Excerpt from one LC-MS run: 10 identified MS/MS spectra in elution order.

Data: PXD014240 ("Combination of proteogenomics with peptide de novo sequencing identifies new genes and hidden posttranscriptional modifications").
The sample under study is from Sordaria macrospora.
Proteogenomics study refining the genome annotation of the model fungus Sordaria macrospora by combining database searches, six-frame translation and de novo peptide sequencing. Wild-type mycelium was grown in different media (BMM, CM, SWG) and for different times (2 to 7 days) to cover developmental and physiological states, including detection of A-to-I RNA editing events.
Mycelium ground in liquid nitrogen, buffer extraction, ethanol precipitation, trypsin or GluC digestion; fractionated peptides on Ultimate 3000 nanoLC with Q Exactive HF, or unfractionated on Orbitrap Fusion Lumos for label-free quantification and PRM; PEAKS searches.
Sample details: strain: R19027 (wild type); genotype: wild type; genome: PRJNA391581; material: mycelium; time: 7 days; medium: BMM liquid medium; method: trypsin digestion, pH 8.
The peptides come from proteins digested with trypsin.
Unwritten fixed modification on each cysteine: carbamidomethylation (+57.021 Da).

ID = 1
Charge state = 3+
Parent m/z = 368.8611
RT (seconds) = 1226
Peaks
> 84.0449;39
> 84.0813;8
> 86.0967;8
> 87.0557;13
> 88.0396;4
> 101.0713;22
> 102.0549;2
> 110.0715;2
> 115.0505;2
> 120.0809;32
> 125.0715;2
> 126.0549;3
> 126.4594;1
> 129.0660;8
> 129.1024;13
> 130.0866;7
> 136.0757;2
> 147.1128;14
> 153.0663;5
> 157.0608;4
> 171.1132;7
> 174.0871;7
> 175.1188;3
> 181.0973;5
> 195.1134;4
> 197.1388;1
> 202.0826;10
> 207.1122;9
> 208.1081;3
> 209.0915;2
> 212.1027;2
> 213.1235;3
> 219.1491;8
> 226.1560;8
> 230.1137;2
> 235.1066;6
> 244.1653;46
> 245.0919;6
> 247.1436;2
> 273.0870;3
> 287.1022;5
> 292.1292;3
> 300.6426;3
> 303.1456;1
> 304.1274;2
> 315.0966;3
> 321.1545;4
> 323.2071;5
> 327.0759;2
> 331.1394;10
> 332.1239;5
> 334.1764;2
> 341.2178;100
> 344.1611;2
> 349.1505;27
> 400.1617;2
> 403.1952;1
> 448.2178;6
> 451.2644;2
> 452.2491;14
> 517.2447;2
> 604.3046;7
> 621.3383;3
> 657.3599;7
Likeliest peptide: NSFVSTQPPK
Probability: 0.99
Other contenders: -
PTMs: none
Formula: C49H77N13O16
Calculated monoisotopic mass: 1103.5611 Da
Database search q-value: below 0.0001
From protein: Vacuolar aminopeptidase 1 (SMACR_04402, A0A8S8ZKZ4)
Neutral mass: 1103.561 Da
Identified fragments: imm Q-NH3 84.0449 | imm K-NH3 84.0813 | a1 87.0557 | imm Q 101.0713 | imm F 120.0809 | y1-H2O 129.1024 | y1-NH3 130.0866 | y1 147.1128 | y3^2 171.1132 | a2 174.0871 | int PP 195.1134 | b2 202.0826 | int SF-CO 207.1122 | int TQ-H2O 212.1027 | int FV-CO 219.1491 | y2-H2O 226.1560 | int TQ 230.1137 | int SF 235.1066 | y2 244.1653 | int FV 247.1436 | a3 321.1545 | y3-H2O 323.2071 | b3-H2O 331.1394 | b3-NH3 332.1239 | int SFV 334.1764 | y3 341.2178 | b3 349.1505 | b4 448.2178 | y4-H2O 451.2644 | y8^2 452.2491 | b5-H2O 517.2447 | y6 657.3599

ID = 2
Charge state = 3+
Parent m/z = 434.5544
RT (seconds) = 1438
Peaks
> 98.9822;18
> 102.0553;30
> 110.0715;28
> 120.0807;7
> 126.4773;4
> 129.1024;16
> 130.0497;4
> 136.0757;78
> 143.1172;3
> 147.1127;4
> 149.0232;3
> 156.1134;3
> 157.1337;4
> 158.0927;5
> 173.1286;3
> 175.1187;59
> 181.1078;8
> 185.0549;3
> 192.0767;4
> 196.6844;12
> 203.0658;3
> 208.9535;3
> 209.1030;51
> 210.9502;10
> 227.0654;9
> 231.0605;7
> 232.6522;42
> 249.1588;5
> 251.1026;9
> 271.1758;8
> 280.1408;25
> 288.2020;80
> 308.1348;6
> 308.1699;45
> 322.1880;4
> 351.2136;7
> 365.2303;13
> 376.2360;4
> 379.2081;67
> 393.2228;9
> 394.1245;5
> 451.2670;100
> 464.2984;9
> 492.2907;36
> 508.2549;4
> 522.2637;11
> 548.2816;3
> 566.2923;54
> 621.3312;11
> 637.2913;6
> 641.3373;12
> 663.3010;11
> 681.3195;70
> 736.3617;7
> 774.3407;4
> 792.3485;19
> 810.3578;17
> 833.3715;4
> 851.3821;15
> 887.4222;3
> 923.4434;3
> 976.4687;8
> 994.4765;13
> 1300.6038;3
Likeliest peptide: VAHAIEDDYIR
Probability: 0.99
Other contenders: -
PTMs: none
Formula: C57H88N16O19
Calculated monoisotopic mass: 1300.6412 Da
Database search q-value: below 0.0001
From protein: CHD1 protein (SMACR_02791, A0A8S9A2P4)
Neutral mass: 1300.641 Da
Identified fragments: imm E 102.0553 | imm H 110.0715 | imm Y 136.0757 | a2 143.1172 | y1-NH3 158.0927 | y1 175.1187 | int AH-CO 181.1078 | int DD-CO 203.0658 | int AH 209.1030 | int DD 231.0605 | y2-NH3 271.1758 | int AHA 280.1408 | y2 288.2020 | b3 308.1699 | int HAI 322.1880 | a4 351.2136 | b4 379.2081 | int AHAI 393.2228 | int DDY 394.1245 | y3 451.2670 | a5 464.2984 | b5 492.2907 | y4-H2O 548.2816 | y4 566.2923 | b6 621.3312 | y5-H2O 663.3010 | y5 681.3195 | b7 736.3617 | y6-H2O 792.3485 | y6 810.3578 | b8-H2O 833.3715 | b8 851.3821 | y7 923.4434 | y8-H2O 976.4687 | y8 994.4765

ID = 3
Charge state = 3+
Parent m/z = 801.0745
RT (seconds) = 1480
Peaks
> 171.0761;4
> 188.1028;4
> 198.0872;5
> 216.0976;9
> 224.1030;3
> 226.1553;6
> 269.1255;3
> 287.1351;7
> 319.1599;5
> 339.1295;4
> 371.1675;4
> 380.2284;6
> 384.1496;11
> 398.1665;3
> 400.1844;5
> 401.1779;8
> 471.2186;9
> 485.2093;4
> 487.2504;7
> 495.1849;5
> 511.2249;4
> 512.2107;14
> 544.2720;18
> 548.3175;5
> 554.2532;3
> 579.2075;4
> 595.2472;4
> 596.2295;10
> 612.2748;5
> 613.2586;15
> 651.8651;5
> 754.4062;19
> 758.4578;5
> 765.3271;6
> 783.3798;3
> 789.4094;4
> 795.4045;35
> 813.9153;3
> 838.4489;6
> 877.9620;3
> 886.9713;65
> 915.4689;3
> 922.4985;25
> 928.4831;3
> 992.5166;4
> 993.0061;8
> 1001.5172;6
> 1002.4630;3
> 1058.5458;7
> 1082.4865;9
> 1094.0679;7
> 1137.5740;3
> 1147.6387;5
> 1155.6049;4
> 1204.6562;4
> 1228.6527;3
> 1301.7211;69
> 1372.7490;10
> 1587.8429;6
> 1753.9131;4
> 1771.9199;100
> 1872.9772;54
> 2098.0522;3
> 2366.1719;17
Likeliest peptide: QSANQTPSSQAPGPKPAPIGPAGDK
Probability: 0.99
Other contenders: -
PTMs: none
Formula: C102H165N31O36
Calculated monoisotopic mass: 2400.2034 Da
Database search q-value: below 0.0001
From protein: Uncharacterized protein (SMACR_08244, A0A8S8ZPA0)
Neutral mass: 2400.202 Da
Identified fragments: a2 188.1028 | b2-H2O 198.0872 | b2 216.0976 | int PK 226.1553 | b3-H2O 269.1255 | b3 287.1351 | y3 319.1599 | int PGPK 380.2284 | b4-NH3 384.1496 | int PSSQ 400.1844 | b4 401.1779 | int PSSQA 471.2186 | y5 487.2504 | b5-H2O 511.2249 | b5-NH3 512.2107 | y6 544.2720 | int PGPKPA 548.3175 | b6-H2O 612.2748 | b6-NH3 613.2586 | y8 754.4062 | parent-NH3^3 795.4045 | y19-NH3^2 877.9620 | y10 922.4985 | y20-NH3^2 928.4831 | y21-NH3^2 992.5166 | b11-H2O 1082.4865 | y12 1147.6387 | y13 1204.6562 | y14 1301.7211 | y15 1372.7490 | y17 1587.8429 | y19-H2O 1753.9131 | y19 1771.9199 | y20 1872.9772 | y22-NH3 2098.0522

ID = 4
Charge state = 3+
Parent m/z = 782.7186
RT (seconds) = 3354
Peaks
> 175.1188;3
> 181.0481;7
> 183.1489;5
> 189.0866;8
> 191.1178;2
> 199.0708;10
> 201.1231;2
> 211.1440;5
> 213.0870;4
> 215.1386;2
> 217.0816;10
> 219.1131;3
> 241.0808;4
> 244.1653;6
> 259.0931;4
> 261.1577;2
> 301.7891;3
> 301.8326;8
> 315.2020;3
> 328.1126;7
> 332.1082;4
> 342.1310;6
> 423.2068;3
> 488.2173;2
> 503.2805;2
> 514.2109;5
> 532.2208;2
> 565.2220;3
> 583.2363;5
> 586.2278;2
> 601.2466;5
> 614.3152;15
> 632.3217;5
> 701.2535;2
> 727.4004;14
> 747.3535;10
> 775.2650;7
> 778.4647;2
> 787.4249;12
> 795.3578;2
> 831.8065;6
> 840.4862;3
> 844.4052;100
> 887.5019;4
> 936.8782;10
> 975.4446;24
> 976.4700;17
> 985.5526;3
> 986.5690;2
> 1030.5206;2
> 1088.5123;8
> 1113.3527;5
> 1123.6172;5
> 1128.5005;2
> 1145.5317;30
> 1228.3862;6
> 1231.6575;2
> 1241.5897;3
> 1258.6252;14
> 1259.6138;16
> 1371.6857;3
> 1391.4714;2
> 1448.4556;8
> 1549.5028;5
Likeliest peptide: SEDSIIKQEDLIMPDESTAPK
Probability: 0.99
Other contenders: -
PTMs: none
Formula: C99H164N24O39S
Calculated monoisotopic mass: 2345.1308 Da
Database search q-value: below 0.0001
From protein: TRUD domain-containing protein (SMACR_02190, A0A8S8ZRL7)
Neutral mass: 2345.134 Da
Identified fragments: a2 189.0866 | b2-H2O 199.0708 | int SI 201.1231 | int PD 213.0870 | b2 217.0816 | y2 244.1653 | y3 315.2020 | b3 332.1082 | int PDE 342.1310 | y9^2 488.2173 | y5 503.2805 | b5-H2O 514.2109 | b5 532.2208 | int PDESTA 601.2466 | y6-H2O 614.3152 | y6 632.3217 | y7 747.3535 | y8 844.4052 | y9 975.4446 | b9 1030.5206 | y10 1088.5123 | b10-NH3 1128.5005 | b10 1145.5317 | b11-NH3 1241.5897 | b11 1258.6252 | b12 1371.6857

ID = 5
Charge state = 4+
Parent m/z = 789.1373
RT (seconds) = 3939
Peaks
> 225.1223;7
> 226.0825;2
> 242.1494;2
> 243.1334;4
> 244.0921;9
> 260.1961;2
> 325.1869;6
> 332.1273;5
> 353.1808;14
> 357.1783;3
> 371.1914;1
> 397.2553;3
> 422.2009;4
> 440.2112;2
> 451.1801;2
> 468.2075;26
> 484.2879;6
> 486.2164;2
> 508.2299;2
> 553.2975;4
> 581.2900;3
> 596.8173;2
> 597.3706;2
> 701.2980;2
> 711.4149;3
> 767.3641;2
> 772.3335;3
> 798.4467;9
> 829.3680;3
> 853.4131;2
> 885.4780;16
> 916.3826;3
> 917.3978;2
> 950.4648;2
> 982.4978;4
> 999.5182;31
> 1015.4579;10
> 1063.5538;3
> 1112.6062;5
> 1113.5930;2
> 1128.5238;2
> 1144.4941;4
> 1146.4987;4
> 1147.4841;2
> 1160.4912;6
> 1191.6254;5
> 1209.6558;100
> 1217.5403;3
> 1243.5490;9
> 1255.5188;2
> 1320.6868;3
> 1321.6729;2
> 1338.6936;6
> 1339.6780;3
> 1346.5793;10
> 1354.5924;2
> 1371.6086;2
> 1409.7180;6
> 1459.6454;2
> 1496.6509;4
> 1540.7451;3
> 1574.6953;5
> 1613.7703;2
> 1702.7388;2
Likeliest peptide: ELQDIWNDREASGVMAEPLNSSNLSHLK
Probability: 0.99
Other contenders: -
PTMs: none
Formula: C134H213N39O47S
Calculated monoisotopic mass: 3152.5197 Da
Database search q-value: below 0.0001
From protein: Ubiquitin-conjugating enzyme E2 1 (SMACR_03927, A0A8S9A346)
Neutral mass: 3152.520 Da
Identified fragments: b2-H2O 225.1223 | int LQ 242.1494 | b2 243.1334 | int QD 244.0921 | y2 260.1961 | int PLN 325.1869 | int MAE 332.1273 | b3-H2O 353.1808 | int LQD 357.1783 | b3 371.1914 | y3 397.2553 | b4-H2O 468.2075 | y4 484.2879 | b4 486.2164 | b5-H2O 581.2900 | y11-NH3^2 596.8173 | y5 597.3706 | y6 711.4149 | b6-H2O 767.3641 | y7 798.4467 | y8 885.4780 | y9-NH3 982.4978 | y9 999.5182 | y10 1112.6062 | y11 1209.6558 | y12-H2O 1320.6868 | y12-NH3 1321.6729 | y12 1338.6936

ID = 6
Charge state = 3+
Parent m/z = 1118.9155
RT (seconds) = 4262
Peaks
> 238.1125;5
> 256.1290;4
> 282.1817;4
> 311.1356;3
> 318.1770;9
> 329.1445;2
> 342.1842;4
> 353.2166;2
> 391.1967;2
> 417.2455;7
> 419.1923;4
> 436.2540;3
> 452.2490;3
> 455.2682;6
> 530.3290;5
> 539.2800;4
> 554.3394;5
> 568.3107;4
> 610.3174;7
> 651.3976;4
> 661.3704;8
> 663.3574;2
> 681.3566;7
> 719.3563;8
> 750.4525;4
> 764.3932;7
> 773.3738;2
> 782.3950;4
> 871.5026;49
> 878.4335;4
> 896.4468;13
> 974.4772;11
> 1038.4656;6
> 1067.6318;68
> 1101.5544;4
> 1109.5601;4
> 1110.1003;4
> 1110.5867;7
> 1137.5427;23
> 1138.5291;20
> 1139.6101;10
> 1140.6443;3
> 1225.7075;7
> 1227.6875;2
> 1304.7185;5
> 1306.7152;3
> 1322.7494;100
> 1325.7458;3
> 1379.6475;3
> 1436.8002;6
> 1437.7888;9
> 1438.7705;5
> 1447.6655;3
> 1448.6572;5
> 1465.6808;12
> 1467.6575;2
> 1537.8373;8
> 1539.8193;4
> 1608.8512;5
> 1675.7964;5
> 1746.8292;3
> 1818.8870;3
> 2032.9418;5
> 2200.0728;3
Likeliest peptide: VKESTSSPSAYPGSSPLAATNPSAPVPIMLVGNK
Probability: 0.90
Other contenders: -
PTMs: none
Formula: C147H240N38O49S
Calculated monoisotopic mass: 3353.7177 Da
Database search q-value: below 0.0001
Neutral mass: 3353.725 Da
Identified fragments: int PSA 256.1290 | int PLA 282.1817 | y3 318.1770 | int PGSS 329.1445 | int PIM 342.1842 | int PLAA 353.2166 | y4 417.2455 | int PSAY 419.1923 | y8^2 436.2540 | int PSAPV 452.2490 | int PIML 455.2682 | y5 530.3290 | int PGSSPL 539.2800 | int PIMLV 554.3394 | int PLAATN 568.3107 | y6 661.3704 | b7 719.3563 | y8 871.5026 | b10 974.4772 | y10 1067.6318 | b11 1137.5427 | y12 1225.7075 | y13 1322.7494 | y14 1436.8002 | b15-H2O 1447.6655 | b15-NH3 1448.6572 | b15 1465.6808 | y15 1537.8373

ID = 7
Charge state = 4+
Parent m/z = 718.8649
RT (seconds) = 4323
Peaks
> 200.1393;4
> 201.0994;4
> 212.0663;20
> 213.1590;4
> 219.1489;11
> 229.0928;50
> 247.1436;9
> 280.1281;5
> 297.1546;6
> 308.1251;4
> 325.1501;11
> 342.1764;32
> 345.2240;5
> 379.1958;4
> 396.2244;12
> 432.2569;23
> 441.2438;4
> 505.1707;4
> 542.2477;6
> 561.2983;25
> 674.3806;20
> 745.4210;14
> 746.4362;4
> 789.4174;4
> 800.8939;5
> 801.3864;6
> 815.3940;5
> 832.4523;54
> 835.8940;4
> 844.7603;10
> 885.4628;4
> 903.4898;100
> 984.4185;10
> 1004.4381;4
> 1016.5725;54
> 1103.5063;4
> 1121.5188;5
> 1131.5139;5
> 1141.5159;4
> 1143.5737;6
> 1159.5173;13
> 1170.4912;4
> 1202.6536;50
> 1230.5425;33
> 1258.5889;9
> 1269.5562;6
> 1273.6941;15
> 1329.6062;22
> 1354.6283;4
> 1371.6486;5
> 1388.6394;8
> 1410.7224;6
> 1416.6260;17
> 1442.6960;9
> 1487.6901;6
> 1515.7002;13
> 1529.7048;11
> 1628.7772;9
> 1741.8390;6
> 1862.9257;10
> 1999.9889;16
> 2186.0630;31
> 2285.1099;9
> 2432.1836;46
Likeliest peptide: NNLVFVGEHTSYTHAWIASALESGIR
Probability: 0.99
Other contenders: -
PTMs: none
Formula: C129H194N36O39
Calculated monoisotopic mass: 2871.4304 Da
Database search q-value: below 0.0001
From protein: Amine oxidase domain-containing protein (SMACR_02745, A0A8S8ZZT3)
Neutral mass: 2871.430 Da
Identified fragments: a2 201.0994 | b2-NH3 212.0663 | int LV 213.1590 | int VF-CO 219.1489 | b2 229.0928 | int VF 247.1436 | b3-NH3 325.1501 | b3 342.1764 | y3 345.2240 | y4 432.2569 | b4 441.2438 | y5 561.2983 | y6 674.3806 | y7 745.4210 | y8 832.4523 | b15^2 835.8940 | y9 903.4898 | y10 1016.5725 | y11 1202.6536 | y12 1273.6941 | y17 1862.9257 | y18 1999.9889 | y20 2186.0630 | y21 2285.1099 | y22 2432.1836

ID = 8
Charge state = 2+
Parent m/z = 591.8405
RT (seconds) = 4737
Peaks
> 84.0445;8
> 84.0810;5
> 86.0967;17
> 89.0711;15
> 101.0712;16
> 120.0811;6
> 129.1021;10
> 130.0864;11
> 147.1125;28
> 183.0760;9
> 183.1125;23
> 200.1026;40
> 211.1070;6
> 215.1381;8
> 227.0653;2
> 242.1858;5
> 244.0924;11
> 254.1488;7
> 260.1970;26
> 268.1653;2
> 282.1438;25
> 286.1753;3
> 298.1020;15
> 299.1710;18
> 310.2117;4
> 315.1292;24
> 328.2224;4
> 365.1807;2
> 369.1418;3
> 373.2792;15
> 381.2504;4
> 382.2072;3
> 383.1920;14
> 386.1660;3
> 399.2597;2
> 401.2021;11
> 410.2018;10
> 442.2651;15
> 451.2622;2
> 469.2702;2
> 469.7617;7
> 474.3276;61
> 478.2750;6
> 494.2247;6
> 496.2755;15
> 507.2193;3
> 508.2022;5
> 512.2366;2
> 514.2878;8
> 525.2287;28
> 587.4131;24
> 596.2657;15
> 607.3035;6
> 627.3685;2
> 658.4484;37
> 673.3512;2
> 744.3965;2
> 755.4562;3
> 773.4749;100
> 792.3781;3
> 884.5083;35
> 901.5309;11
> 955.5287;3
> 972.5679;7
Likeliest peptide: (pyro)-QVAQDAITLLK
Probability: 0.99
Other contenders: -
PTMs: cyclisation to pyroglutamate on the N-terminus
Formula: C53H91N13O17
Calculated monoisotopic mass: 1181.6656 Da
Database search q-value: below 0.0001
From protein: beta-glucosidase (SMACR_03085, A0A8S8ZG12)
Neutral mass: 1181.666 Da
Identified fragments: a1 84.0445 | imm K-NH3 84.0810 | imm L/I 86.0967 | imm Q 101.0712 | y1-H2O 129.1021 | y1-NH3 130.0864 | y1 147.1125 | a2 183.1125 | int AQ 200.1026 | b2 211.1070 | int IT 215.1381 | y2-H2O 242.1858 | int QD 244.0924 | a3 254.1488 | y2 260.1970 | int AIT-H2O 268.1653 | b3 282.1438 | int AIT 286.1753 | int VAQ 299.1710 | int ITL-H2O 310.2117 | int AQD 315.1292 | int ITL 328.2224 | y3 373.2792 | a4 382.2072 | int AQDA 386.1660 | int AITL 399.2597 | int DAIT 401.2021 | b4 410.2018 | y8-H2O^2 442.2651 | y4 474.3276 | y9-NH3^2 478.2750 | b5-H2O 507.2193 | b5-NH3 508.2022 | b5 525.2287 | y5 587.4131 | b6 596.2657 | y6 658.4484 | y7 773.4749 | y8-NH3 884.5083 | y8 901.5309 | y9 972.5679

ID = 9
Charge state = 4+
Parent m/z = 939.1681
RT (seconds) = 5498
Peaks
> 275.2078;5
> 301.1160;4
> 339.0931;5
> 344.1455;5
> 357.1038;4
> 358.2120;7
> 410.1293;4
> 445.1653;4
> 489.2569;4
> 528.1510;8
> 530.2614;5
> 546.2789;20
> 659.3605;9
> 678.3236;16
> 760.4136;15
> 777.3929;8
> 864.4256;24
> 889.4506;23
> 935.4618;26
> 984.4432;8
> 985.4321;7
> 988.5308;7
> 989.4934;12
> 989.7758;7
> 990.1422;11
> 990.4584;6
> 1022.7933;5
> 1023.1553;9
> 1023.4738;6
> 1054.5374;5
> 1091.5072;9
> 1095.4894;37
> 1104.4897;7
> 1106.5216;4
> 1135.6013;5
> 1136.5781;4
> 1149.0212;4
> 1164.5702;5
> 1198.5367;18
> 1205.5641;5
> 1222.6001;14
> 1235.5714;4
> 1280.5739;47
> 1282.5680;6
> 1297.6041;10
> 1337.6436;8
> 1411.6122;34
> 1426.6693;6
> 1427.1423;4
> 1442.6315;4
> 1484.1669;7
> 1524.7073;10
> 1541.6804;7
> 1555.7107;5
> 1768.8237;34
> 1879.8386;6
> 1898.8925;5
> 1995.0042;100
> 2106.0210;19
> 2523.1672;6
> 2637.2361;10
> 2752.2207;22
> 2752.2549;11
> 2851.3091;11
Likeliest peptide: ADNGSDEVDVDDLLDHFQPFLMGQCASVCNEKK
Probability: 0.90
Other contenders: -
PTMs: only the fixed ones
Formula: C157H241N43O58S3
Calculated monoisotopic mass: 3752.6393 Da
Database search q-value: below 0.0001
From protein: Nitronate monooxygenase domain-containing protein (SMACR_01661, A0A8S9A171)
Neutral mass: 3752.643 Da
Identified fragments: y2 275.2078 | b3 301.1160 | int DEV 344.1455 | int PFL 358.2120 | b5 445.1653 | int PFLM 489.2569 | int PFLMG 546.2789 | y5 678.3236 | y6 777.3929 | y7 864.4256 | y8 935.4618 | y9 1095.4894 | y11 1280.5739 | y12 1411.6122 | y13 1524.7073 | y15 1768.8237 | y16-NH3 1879.8386 | y22 2637.2361 | y23 2752.2549 | y24 2851.3091

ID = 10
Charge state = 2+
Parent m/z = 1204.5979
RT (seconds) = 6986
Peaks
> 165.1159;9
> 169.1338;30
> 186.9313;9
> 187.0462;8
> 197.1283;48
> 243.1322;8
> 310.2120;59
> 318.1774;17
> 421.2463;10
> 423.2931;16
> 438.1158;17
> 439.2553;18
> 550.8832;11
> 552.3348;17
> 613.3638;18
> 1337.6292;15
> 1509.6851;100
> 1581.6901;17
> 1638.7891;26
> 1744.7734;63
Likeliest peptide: EIPVLIYAGDADFICNWLGNK
Probability: 0.90
Other contenders: -
PTMs: only the fixed ones
Formula: C111H166N26O32S
Calculated monoisotopic mass: 2407.1882 Da
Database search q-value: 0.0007
From protein: Carboxypeptidase (SMACR_01911, A0A8S8ZX07)
Neutral mass: 2407.181 Da
Identified fragments: b2 243.1322 | int IPV 310.2120 | y3 318.1774 | b4-H2O 421.2463 | int IPVL 423.2931 | b4 439.2553 | b5 552.3348 | y11 1337.6292 | y13 1509.6851